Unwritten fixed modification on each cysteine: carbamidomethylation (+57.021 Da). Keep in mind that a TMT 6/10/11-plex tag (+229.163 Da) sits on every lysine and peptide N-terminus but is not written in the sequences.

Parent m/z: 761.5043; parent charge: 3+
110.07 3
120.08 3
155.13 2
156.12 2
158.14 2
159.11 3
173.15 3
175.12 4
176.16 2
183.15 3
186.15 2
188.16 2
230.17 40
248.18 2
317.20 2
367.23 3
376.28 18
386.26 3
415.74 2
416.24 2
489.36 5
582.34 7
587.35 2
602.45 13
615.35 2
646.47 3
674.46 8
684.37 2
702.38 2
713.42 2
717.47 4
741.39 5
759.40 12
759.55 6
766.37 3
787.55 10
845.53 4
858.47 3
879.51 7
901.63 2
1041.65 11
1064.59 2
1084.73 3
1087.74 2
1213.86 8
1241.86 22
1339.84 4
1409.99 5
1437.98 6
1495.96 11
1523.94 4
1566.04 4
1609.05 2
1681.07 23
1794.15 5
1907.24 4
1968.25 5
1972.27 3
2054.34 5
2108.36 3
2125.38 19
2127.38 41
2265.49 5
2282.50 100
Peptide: SKLPKPVQDLIK
Probability correct: 0.99
Precursor mass error: +0.1 ppm; Species: Homo sapiens; Precursor neutral mass: 2281.491 Da
Explained peaks: 230.17: tag ion, 317.20: b1, 376.28: y1, 489.36: y2, 602.45: y3, 646.47: a2, 674.46: b2, 717.47: y4, 759.55: a3, 787.55: b3, 845.53: y5, 1041.65: y7, 1213.86: a5, 1241.86: b5, 1409.99: a7, 1437.98: b7, 1495.96: y9, 1566.04: b8, 1609.05: y10, 1681.07: b9, 1794.15: b10, 1907.24: b11, 2282.50: precursor

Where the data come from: Sample origin: Homo sapiens. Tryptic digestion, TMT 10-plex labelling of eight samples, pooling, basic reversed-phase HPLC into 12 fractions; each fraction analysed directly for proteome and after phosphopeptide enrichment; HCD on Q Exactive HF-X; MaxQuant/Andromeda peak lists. Sample details: strain: iPSC line with NKX2-1 GFP and SFTPC tdTomato reporters; material: iPSC-derived alveolar epithelial type 2 cells; genotype: doxycycline-inducible KRAS G12D in AAVS1; extract: whole proteome; tmt mix: doxycycline vs vehicle. Digest: trypsin. Instrument = Q Exactive HF-X. Fragment peaks have been charge-reduced to 1+ wherever their charge could be determined.